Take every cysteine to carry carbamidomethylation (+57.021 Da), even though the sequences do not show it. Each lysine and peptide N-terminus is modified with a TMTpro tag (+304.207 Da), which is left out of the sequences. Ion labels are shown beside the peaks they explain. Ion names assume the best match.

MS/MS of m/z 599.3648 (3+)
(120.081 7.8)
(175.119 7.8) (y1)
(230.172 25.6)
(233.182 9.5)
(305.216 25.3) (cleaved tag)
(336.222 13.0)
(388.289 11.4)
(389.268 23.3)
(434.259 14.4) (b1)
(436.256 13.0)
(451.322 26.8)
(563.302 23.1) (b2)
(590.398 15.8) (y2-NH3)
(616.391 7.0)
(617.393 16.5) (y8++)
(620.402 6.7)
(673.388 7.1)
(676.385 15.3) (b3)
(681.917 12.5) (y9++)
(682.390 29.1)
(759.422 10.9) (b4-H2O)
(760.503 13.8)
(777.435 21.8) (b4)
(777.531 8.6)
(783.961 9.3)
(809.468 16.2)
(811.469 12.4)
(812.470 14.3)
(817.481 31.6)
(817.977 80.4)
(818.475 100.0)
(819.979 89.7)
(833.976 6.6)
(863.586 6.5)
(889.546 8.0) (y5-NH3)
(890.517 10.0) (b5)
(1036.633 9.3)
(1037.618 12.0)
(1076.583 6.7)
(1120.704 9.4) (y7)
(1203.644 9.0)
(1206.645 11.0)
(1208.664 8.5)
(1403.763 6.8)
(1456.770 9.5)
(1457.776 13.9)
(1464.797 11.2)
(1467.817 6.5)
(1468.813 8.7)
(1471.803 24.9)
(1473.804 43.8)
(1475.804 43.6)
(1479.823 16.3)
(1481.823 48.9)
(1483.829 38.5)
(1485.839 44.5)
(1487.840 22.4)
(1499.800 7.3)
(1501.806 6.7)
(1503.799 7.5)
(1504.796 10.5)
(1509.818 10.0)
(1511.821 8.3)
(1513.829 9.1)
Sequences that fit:
#1 EEITILDAKR: very likely, 90%
Chemical formula: C67[13C]14H140N16[15N]4O24
Theoretical neutral mass: 1795.0700 Da
Precursor error: +1.4 ppm
Share of listed intensity explained: 16%
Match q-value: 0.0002
Protein: FH2 domain-containing protein 1 (FHDC1, Q9C0D6)
Position in protein: 165-174
Neutral mass: 1795.073 Da
Order not shown by the fragments: L6-K9

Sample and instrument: Species of origin: Homo sapiens. Sample details: material: cells. Digestion protease: trypsin. Fragmentation was done with HCD.